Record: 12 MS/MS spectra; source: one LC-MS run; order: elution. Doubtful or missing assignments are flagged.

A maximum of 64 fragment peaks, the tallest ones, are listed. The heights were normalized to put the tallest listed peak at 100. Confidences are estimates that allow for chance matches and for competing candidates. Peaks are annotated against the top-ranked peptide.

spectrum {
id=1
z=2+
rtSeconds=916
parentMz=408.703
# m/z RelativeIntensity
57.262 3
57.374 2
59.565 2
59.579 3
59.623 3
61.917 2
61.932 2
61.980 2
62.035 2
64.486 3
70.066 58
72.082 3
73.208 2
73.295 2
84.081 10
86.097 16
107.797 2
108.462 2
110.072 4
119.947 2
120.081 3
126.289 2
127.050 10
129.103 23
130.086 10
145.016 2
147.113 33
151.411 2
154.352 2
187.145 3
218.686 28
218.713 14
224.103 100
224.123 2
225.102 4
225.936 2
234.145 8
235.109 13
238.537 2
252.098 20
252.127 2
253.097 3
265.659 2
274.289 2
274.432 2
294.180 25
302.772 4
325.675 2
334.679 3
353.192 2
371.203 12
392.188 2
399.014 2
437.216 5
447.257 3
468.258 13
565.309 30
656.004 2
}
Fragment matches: none
Interpretation: unidentified

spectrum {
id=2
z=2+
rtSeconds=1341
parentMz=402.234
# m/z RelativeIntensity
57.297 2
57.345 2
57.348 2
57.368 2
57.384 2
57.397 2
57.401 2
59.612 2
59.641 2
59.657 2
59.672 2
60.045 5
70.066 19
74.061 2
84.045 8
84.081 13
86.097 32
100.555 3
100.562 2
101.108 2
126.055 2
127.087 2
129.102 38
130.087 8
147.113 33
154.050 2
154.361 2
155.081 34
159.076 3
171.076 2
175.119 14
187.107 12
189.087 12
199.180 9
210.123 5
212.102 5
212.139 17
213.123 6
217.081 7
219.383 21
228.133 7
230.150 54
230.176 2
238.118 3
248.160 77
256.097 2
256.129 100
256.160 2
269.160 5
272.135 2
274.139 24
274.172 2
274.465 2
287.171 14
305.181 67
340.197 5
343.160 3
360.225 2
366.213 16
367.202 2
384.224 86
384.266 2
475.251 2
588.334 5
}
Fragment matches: none
Interpretation: not identified

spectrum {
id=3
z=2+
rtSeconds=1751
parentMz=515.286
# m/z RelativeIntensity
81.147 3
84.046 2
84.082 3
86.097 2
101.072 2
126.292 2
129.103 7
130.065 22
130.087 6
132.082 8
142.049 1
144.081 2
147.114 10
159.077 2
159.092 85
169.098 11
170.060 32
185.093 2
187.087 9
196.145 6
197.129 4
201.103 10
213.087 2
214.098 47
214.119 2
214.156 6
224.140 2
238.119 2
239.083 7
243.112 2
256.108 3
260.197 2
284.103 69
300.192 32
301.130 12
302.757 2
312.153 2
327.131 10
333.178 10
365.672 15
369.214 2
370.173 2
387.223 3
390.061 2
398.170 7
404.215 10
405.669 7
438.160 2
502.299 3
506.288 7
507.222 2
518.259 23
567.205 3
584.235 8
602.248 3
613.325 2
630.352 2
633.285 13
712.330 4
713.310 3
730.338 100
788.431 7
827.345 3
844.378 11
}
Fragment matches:
ion	m/z
immonium Q-NH3	84.046
immonium K-NH3	84.082
immonium L/I	86.097
a(1)	101.072
y(1)-H2O	129.103
y(1)-NH3	130.087
y(1)	147.114
a(2)	214.156
b(2)-H2O	224.140
y(2)	260.197
b(3)-NH3	312.153
y(4)	502.299
prec-H2O²⁺	506.288
y(5)-NH3	613.325
y(5)	630.352
y(7)	788.431
Interpretation: QLSAQNQLK
P(correct): 75%
Also possible: none close

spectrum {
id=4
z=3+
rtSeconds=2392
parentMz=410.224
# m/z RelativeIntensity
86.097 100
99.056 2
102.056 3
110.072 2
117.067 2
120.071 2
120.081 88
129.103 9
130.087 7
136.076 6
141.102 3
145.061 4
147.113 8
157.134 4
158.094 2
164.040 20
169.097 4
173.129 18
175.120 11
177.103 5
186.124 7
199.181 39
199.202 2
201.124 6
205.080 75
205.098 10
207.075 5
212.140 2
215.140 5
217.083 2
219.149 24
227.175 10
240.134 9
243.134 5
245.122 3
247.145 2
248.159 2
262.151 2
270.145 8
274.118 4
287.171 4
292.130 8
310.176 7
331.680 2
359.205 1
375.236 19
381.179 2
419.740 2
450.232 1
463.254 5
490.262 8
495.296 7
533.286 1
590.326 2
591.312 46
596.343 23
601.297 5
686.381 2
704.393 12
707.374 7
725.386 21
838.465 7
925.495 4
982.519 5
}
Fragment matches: none
Interpretation: no reliable match

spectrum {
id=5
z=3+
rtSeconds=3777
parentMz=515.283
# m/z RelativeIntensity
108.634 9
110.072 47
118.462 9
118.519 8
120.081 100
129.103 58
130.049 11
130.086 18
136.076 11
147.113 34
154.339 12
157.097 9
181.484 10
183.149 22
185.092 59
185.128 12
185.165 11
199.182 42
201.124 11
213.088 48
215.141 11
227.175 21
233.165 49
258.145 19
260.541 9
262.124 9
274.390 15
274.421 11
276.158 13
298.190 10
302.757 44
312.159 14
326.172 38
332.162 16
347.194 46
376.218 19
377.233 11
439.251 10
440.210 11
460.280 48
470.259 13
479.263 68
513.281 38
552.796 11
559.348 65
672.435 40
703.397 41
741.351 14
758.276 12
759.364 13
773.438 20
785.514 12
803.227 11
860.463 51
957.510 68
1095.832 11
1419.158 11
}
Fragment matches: none
Interpretation: no peptide assigned

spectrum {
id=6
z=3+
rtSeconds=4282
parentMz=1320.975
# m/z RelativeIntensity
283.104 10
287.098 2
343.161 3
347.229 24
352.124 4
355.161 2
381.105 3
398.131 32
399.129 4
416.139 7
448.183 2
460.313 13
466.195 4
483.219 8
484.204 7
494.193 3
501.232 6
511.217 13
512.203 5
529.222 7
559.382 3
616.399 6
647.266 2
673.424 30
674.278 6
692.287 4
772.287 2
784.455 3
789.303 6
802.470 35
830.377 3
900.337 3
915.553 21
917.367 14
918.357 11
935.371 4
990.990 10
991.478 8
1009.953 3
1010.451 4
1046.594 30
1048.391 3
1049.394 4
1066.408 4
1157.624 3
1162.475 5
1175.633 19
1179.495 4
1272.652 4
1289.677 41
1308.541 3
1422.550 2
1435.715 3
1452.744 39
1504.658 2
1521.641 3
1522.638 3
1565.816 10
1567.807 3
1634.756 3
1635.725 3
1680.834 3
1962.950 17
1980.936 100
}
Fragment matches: none
Interpretation: none found

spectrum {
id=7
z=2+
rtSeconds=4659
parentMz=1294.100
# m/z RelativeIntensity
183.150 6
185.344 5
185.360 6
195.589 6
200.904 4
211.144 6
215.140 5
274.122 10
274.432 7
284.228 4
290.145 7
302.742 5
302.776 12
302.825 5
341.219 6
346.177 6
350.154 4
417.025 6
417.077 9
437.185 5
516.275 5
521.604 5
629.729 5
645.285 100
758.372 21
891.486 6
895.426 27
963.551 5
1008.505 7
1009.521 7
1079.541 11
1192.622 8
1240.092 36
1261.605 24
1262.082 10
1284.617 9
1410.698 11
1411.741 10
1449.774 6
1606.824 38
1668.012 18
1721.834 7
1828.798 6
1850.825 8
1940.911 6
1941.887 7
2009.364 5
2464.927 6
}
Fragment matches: none
Interpretation: unknown

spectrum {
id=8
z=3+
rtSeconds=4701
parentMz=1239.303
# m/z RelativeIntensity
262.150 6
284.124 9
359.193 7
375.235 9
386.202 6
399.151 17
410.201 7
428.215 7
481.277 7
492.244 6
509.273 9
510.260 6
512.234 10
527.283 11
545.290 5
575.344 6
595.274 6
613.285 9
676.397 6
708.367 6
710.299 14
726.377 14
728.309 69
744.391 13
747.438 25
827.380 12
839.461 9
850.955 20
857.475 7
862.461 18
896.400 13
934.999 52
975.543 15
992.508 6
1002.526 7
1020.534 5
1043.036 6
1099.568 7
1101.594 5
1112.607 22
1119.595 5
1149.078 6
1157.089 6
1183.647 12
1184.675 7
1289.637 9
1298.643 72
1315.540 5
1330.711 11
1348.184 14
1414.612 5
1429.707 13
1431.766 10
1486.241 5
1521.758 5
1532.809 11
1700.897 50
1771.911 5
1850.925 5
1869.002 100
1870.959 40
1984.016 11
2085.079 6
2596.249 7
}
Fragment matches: none
Interpretation: unidentified
Seems to contain ions of: GSITSVQAIYVPADDLTDPAPATTFAHLDATTVLSR (3+, m/z 1238.97): y(2) 262.150, b(4) 359.193, y(3) 375.235, b(6) 545.290, y(6) 676.397, b(8) 744.391, y(7) 747.438, b(9) 857.475, y(8) 862.461, y(9) 975.543, b(10) 1020.534, y(10) 1112.607, y(11) 1183.647, y(12) 1330.711, y(13) 1431.766, y(14) 1532.809, y(16) 1700.897, y(19) 1984.016

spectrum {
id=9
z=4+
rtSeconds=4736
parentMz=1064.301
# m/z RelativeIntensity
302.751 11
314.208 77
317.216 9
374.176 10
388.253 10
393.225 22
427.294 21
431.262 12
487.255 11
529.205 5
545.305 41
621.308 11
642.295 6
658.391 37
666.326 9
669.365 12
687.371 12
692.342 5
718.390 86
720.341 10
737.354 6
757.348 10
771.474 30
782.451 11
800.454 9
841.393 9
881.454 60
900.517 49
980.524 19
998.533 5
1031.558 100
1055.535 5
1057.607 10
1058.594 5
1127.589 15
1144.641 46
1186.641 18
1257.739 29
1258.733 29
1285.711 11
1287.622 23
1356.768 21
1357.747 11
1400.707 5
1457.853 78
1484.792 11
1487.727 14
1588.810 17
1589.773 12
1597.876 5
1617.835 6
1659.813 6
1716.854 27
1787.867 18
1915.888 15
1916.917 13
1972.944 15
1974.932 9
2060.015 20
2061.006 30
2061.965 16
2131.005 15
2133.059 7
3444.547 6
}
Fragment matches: none
Interpretation: no confident match
Seems to contain ions of: MPNGELQAVEWEGALIAVAK (2+, m/z 1063.56): y(3) 317.216, y(4) 388.253, b(5) 529.205, b(6) 642.295, b(8) 841.393, y(10) 1057.607, y(11) 1186.641, y(12) 1285.711

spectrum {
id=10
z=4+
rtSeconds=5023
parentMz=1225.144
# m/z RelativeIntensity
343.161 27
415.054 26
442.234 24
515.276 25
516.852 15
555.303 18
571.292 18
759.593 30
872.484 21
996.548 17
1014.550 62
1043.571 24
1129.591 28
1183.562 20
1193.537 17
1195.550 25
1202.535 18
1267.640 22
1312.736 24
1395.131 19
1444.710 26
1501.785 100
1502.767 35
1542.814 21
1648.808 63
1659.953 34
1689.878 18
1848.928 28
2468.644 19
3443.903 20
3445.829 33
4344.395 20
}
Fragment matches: none
Interpretation: unknown

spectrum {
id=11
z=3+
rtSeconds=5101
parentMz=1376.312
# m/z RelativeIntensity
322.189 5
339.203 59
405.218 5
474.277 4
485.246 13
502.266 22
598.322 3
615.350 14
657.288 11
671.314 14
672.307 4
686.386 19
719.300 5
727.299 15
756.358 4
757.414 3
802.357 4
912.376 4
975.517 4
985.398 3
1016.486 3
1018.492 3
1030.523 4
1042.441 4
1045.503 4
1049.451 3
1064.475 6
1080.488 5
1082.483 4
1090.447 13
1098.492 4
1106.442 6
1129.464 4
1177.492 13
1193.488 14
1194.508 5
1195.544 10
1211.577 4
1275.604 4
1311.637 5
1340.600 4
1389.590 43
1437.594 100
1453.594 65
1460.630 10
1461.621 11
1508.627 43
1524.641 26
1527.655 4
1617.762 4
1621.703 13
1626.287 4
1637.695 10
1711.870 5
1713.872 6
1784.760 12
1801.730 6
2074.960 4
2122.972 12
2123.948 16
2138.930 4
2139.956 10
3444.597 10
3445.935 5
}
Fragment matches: none
Interpretation: unknown

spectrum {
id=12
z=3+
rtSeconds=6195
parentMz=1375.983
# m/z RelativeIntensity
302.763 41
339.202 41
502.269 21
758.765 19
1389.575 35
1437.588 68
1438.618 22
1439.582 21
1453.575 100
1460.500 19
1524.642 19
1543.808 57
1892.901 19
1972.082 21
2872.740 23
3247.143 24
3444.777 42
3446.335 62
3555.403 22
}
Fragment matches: none
Interpretation: none found

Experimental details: Sample from Drosophila melanogaster. Recorded for this sample: material: flight muscle. The peptides result from digestion with trypsin. The spectra come from Q Exactive HF, and fragmentation was by HCD.